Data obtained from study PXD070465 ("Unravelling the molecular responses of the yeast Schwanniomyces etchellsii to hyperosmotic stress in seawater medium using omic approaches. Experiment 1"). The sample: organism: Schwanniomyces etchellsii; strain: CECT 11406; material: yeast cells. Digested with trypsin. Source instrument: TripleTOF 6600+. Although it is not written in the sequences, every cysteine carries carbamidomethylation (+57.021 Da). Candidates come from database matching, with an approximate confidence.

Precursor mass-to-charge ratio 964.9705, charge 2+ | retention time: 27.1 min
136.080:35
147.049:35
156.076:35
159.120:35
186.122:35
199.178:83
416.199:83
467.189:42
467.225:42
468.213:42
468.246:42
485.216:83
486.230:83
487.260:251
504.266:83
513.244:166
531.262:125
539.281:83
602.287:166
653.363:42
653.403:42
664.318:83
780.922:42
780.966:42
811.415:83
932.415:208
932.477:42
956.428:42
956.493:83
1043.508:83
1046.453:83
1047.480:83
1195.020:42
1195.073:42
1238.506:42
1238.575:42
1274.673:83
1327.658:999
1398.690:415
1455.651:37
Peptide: SVSAWAPIANPSTCPWGK, probability 0.90
Calculated monoisotopic mass: 1927.9251 Da; Backbone bonds with an ion: 5 of 17; Neutral mass: 1927.926 Da; Residues whose order the peaks leave open: S1-W5, P7-A9, P11-C14, P15-K18
Annotation: {"y2-H2O": 186.122, "y4": 487.260, "b5-H2O": 513.244, "b5": 531.262, "b6": 602.287, "y12²⁺": 664.318, "y8": 932.415, "precursor-NH3²⁺": 956.428, "y9": 1046.453, "y12": 1327.658, "y13": 1398.690}